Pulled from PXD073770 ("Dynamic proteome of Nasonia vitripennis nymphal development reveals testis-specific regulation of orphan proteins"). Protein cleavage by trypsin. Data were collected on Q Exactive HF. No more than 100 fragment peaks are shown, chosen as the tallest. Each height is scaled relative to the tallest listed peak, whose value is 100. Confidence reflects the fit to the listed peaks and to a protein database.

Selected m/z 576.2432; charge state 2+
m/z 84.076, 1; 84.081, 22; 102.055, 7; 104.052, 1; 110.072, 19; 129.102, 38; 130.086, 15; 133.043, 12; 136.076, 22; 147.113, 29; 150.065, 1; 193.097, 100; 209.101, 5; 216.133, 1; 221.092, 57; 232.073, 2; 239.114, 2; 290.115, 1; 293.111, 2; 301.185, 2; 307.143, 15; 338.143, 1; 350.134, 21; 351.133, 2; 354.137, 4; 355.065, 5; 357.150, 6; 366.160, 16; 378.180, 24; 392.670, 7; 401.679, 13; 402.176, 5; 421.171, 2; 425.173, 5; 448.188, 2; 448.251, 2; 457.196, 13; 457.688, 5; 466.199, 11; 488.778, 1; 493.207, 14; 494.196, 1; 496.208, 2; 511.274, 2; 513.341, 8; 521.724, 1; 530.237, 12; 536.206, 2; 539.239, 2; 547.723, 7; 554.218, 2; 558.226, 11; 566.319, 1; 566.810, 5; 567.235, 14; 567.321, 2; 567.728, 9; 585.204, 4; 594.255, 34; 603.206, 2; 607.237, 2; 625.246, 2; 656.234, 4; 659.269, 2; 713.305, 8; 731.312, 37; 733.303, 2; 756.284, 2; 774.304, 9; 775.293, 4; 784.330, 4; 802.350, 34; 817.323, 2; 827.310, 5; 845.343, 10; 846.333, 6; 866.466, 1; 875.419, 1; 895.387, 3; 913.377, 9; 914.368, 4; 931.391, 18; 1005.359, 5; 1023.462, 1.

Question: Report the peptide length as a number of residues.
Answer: A total of 10 residues.

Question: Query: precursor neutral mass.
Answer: First m/z − 1.00728, then × 2: 1150.472 Da.

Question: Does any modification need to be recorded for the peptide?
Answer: Yes, this peptide has carbamidomethylation on C9.

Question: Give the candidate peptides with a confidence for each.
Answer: GYEAHTDAC(+57.02)K
Certainty: confident, 99%

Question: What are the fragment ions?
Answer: 84.08 [imm(K-NH3)] | 102.06 [imm(E)] | 110.07 [imm(H)] | 129.10 [y(1)-H2O] | 130.09 [y(1)-NH3] | 133.04 [imm(C(cam))] | 136.08 [imm(Y)] | 147.11 [y(1)] | 193.10 [a(2)] | 209.10 [AH internal] | 221.09 [b(2)] | 232.07 [AC(+57.02) internal] | 239.11 [HT internal] | 290.12 [y(2)-NH3] | 293.11 [YE internal] | 307.14 [y(2)] | 338.14 [EAH internal] | 350.13 [b(3)] | 354.14 [HTD internal] | 366.16 [y(6)(2+)] | 378.18 [y(3)] | 392.67 [y(7)-H2O(2+)] | 401.68 [y(7)(2+)] | 421.17 [b(4)] | 457.20 [y(8)-H2O(2+)] | 457.69 [y(8)-NH3(2+)] | 466.20 [y(8)(2+)] | 493.21 [y(4)] | 530.24 [a(5)] | 558.23 [b(5)] | 567.24 [prec-H2O(2+)] | 567.73 [prec-NH3(2+)] | 594.26 [y(5)] | 713.31 [y(6)-H2O] | 731.31 [y(6)] | 774.30 [b(7)] | 802.35 [y(7)] | 845.34 [b(8)] | 913.38 [y(8)-H2O] | 914.37 [y(8)-NH3] | 931.39 [y(8)]

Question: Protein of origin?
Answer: NADH dehydrogenase [ubiquinone] 1 alpha subcomplex subunit 10, mitochondrial (100115287, A0A7M6W8E2), residues 208 to 217.

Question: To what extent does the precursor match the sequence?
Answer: Referenced to the computed m/z of 576.2429, the error is +0.5 ppm.